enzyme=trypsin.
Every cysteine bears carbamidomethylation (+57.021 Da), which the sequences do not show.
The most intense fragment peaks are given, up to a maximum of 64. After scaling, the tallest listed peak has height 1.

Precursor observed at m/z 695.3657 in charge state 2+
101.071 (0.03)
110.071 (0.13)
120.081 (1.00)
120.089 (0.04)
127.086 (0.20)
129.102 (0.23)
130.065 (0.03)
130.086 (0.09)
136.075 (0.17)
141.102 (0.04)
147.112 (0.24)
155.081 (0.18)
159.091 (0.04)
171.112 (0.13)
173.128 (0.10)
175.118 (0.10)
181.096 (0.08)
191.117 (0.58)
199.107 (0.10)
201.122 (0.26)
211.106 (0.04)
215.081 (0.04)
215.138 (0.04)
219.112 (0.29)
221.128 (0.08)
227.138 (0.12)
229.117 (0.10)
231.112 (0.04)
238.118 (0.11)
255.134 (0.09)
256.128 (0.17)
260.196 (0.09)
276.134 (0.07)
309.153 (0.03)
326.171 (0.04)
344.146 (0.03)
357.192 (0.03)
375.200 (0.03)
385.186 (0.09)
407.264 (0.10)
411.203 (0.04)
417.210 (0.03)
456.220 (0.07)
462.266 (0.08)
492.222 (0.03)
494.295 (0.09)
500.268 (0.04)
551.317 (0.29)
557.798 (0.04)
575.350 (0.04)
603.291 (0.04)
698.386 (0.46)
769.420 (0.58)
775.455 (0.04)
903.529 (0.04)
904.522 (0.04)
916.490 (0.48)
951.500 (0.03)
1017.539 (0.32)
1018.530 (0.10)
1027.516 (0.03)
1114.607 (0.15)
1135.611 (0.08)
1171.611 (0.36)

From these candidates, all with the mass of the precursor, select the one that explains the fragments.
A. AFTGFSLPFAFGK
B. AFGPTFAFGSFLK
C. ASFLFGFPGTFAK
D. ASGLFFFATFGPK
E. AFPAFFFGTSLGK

B. Count of matched b and y ions: 3 for A, 13 for B, 1 for C, 1 for D and 3 for E.

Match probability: 0.99
Fragment ions:
147.112	y1
260.196	y2
407.264	y3
494.295	y4
551.317	y5
698.386	y6
769.420	y7
916.490	y8
1017.539	y9
557.798	y10 2+
1171.611	y11
219.112	b2
276.134	b3
129.102	y1-H2O
130.086	y1-NH3
500.268	y9-H2O 2+
456.220	b5-H2O
603.291	b6-H2O
191.117	a2
127.086	int GP-CO
155.081	int GP
171.112	int PT-CO
181.096	int PT-H2O
199.107	int PT
238.118	int GPT-H2O
256.128	int GPT
417.210	int PTFA
120.081	immonium F